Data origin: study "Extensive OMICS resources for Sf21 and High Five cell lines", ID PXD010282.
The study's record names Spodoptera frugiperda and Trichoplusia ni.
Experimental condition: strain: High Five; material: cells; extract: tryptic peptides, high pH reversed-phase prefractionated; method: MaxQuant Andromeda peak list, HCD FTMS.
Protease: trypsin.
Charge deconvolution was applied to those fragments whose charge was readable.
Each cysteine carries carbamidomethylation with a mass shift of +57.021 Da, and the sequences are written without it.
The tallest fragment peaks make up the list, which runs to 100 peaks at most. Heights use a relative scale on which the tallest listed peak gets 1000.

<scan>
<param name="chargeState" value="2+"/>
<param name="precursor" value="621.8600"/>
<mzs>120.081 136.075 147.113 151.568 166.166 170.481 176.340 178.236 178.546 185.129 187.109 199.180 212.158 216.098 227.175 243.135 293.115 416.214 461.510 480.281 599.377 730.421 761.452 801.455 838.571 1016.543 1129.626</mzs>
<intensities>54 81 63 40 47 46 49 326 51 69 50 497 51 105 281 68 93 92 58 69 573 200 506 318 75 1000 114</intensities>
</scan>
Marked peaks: y1 at 147.11; y5 at 599.38; y6 at 730.42; y7 at 801.46; y9 at 1016.54; y10 at 1129.63; b2 at 227.18; a2 at 199.18; internal SQ at 216.10; internal EL at 243.14
Plausible peptides:
  ILSQAMPELLK 99%
Formula: C56H99N13O16S | Precursor mass error: +0.1 ppm